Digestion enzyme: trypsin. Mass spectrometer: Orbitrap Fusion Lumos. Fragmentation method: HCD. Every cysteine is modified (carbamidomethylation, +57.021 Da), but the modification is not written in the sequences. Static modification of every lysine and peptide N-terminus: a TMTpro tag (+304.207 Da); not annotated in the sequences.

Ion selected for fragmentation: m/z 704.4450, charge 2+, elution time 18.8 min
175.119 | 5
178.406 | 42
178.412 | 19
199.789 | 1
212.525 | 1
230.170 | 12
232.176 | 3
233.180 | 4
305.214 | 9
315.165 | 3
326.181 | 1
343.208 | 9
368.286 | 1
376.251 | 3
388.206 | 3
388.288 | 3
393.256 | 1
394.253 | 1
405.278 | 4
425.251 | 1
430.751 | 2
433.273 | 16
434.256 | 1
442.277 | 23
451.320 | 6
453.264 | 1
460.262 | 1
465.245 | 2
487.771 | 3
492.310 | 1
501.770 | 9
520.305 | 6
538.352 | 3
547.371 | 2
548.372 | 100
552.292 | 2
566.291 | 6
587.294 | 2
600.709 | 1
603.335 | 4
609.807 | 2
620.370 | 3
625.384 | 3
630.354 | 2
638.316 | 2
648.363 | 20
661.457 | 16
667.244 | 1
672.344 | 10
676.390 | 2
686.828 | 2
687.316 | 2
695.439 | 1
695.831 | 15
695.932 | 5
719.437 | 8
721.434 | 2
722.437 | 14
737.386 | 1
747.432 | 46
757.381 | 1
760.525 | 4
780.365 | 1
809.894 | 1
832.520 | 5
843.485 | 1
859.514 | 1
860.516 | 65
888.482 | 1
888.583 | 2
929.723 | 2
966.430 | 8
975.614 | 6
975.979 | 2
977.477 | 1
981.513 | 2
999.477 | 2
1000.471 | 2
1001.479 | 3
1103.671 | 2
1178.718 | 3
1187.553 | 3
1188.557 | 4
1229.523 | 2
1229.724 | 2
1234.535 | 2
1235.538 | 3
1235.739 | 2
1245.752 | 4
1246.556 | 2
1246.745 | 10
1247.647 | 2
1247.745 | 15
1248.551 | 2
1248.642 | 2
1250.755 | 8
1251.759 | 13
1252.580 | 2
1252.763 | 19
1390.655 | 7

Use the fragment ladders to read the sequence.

The precursor sits at m/z 704.4450 with charge 2+, so the neutral mass is 1406.875 Da.

y series (read from the C-terminus; start 19.018, water plus a proton):
y1 451.320: +432.302 = K(+304.21)
y2 548.372: +97.052 = P
y3 661.457: +113.085 = L/I
y4 760.525: +99.068 = V
y5 888.583: +128.058 = Q
y6 975.614: +87.031 = S
From the final y ion to the full peptide (MH+): 432.27 = Q with the terminal +304.21

b series | from N-terminus | start H+ (1.007):
b1 433.273: +432.266 = Q with the terminal +304.21
b2 520.305: +87.032 = S
b3 648.363: +128.058 = Q
b4 747.432: +99.069 = V
b5 860.516: +113.084 = L/I
Gap from the last b ion to MH+ - H2O: 529.36 = a gap, perhaps K(+304.21) + P

The peptide in the match is QSQVIPK, at 1406.874 Da by calculation. The masses do not tell L from I, so that choice is not read from the ladders.

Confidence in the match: 99%
Annotation:
| m/z | ion |
|---|---|
| 305.214 | intact tag |
| 315.165 | internal SQV |
| 405.278 | a1+ |
| 433.273 | b1+ |
| 451.320 | y1+ |
| 492.310 | a2+ |
| 520.305 | b2+ |
| 548.372 | y2+ |
| 620.370 | a3+ |
| 630.354 | b3-H2O+ |
| 648.363 | b3+ |
| 661.457 | y3+ |
| 695.439 | precursor-H2O++ |
| 695.932 | precursor-NH3++ |
| 719.437 | a4+ |
| 747.432 | b4+ |
| 760.525 | y4+ |
| 832.520 | a5+ |
| 843.485 | b5-NH3+ |
| 860.516 | b5+ |
| 888.583 | y5+ |
| 975.614 | y6+ |